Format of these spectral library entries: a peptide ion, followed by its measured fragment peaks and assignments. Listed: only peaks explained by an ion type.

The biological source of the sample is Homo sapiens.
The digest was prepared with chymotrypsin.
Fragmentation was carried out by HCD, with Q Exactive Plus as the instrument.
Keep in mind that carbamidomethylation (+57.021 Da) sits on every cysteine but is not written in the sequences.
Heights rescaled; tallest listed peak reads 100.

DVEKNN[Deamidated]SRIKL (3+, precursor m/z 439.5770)
102.055 9 imm(E)
132.102 19 y1
187.108 100 a2
215.102 17 b2
308.710 29 y5^2
401.235 7 y10^3
433.904 17 precursor-NH3^3
485.322 9 int. SRIK
487.292 14 y8^2
542.809 18 y9-H2O^2
551.815 25 y9^2
593.315 8 b10^2
616.414 16 y5
701.312 9 b6
731.441 12 y6
845.482 17 y7
Conf.: confident, 98%

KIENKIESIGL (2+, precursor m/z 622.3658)
102.055 30 imm(E)
132.102 46 y1
171.112 31 y2-H2O
189.123 100 y2
242.185 26 b2
371.229 30 b3
462.762 24 b8-H2O^2
471.767 32 b8^2
485.271 35 b4
519.305 35 b9-H2O^2
528.308 48 b9^2
613.374 37 b5
613.859 30 precursor-NH3^2
726.452 24 b6
855.496 46 b7
924.516 25 b8-H2O
942.527 45 b8
1002.548 62 y9
1055.607 29 b9
1115.636 23 y10
Conf.: confident, 99%

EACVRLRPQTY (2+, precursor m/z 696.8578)
133.043 32 imm(C(cam))
136.075 34 imm(Y)
173.092 28 a2
182.081 26 y1
343.106 21 b3-H2O
361.117 19 b3
508.240 36 y4
632.337 98 y10^2
664.344 34 y5
687.849 100 precursor-H2O^2
777.425 23 y6
868.439 42 b7-NH3
Conf.: confident, 99%